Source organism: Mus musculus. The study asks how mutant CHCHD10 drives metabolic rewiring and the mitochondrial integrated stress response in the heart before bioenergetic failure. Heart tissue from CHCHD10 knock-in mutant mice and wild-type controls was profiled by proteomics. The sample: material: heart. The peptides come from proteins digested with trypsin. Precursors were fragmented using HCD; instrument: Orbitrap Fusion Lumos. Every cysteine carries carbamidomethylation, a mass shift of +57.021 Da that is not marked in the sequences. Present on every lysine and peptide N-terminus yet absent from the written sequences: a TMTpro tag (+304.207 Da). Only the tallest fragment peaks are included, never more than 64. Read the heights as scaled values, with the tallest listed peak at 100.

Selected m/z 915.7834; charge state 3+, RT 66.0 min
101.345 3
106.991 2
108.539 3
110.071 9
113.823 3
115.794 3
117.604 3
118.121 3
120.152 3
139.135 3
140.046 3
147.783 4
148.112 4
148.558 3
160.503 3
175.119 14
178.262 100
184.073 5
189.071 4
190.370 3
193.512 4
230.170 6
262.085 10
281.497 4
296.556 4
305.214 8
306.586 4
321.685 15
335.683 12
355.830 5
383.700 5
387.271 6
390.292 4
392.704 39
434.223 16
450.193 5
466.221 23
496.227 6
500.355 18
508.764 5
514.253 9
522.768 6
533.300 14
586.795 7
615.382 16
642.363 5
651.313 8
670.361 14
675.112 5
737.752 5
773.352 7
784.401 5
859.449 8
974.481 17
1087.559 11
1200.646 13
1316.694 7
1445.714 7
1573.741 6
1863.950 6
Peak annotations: 175.119 y(1) +R, 387.271 y(3) +LV, 500.355 y(4) +I, 615.382 y(5) +D, 859.449 y(7) +ED, 974.481 y(8) +D, 1087.559 y(9) +I, 1200.646 y(10) +L, 1573.741 y(13) +EED, 533.300 b(2) +NN, 670.361 b(3) +H, 335.683 b(3)²⁺, 784.401 b(4) +N, 392.704 b(4)²⁺, 466.221 b(5)²⁺ +M(ox), 522.768 b(6)²⁺ +L, 586.795 b(7)²⁺ +Q, 651.313 b(8)²⁺ +E, 773.352 b(10)²⁺ +ED, 383.700 b(4)-H2O²⁺, 514.253 b(6)-NH3²⁺, 642.363 a(3), 262.085 int. NM(ox), 110.071 imm. H, 305.214 tag ion
Putative peptide: NNHNM(ox)LQEEDLIDEDDILVR
Conf.: 99%
Alternative assignments: none close
Calculated mass: 2744.3248 Da
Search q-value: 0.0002
Taxon: Mus musculus